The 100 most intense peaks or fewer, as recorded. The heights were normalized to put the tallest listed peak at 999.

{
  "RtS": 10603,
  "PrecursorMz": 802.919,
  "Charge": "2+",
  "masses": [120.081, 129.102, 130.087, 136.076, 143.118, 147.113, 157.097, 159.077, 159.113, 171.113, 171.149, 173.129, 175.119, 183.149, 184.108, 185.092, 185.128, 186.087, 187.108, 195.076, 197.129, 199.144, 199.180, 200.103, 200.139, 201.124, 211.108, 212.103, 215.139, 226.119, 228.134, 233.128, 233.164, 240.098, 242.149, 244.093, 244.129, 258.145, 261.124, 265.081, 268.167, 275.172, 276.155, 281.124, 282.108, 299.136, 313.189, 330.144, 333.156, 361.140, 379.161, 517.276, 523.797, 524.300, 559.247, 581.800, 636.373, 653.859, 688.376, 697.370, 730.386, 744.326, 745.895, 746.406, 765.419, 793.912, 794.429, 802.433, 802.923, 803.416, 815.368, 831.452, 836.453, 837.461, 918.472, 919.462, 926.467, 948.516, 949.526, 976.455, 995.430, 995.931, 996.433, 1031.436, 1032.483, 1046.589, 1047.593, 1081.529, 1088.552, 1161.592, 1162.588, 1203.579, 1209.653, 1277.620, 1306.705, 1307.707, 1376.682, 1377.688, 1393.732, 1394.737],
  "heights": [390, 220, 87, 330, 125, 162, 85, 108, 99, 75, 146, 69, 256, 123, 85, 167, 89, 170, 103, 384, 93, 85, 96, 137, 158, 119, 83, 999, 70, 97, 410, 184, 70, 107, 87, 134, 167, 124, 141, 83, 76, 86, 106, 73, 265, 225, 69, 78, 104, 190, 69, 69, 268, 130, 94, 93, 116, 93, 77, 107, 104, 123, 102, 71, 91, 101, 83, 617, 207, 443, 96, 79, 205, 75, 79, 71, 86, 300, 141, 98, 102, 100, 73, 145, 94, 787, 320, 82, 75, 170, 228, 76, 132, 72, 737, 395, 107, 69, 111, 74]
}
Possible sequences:
#1 NPSPYPIAETFLQK (99%)
Calculated monoisotopic mass: 1603.8246 Da; Share of listed intensity explained: 52%; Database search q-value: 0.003; Neutral mass: 1603.823 Da; Cleavage: one end was not made by the enzyme; Order taken from the database: P6-I7, T10-L12
Peak labels: b2 at 212.103; y9 at 1046.589; y11 at 1306.705; y11 M+1 at 1307.707; imm(F) at 120.081; b2-NH3 at 195.076; imm(Y) at 136.076; y9 M+1 at 1047.593; y9 2+ at 523.797; b3-NH3 at 282.108; b3 at 299.136; y1-H2O at 129.102; precursor 2+ at 802.923; y7 at 836.453; PY-CO internal at 233.128; PS internal at 185.092; y1 at 147.113; PY internal at 261.124; y10 at 1209.653; y9 2+ M+1 at 524.300; y2-NH3 at 258.145; y5 at 636.373; y12 at 1393.732; y12 2+ at 697.370; y13 2+ at 745.895; precursor-H2O 2+ at 793.912; b5 at 559.247; y11 2+ at 653.859; y6 at 765.419; IA internal at 185.128; y1-NH3 at 130.087; LQ internal at 242.149; y2 at 275.172; a2 at 184.108; PS-CO internal at 157.097; y12-H2O 2+ at 688.376; y7 M+1 at 837.461; y12 M+1 at 1394.737; b3-H2O at 281.124; b4-NH3 at 379.161

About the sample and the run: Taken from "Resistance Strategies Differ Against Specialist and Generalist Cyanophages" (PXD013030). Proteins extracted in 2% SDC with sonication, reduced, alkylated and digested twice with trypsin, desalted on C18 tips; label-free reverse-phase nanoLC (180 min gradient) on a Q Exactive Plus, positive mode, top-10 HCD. The proteins underwent trypsin digestion. Fragmentation technique: HCD.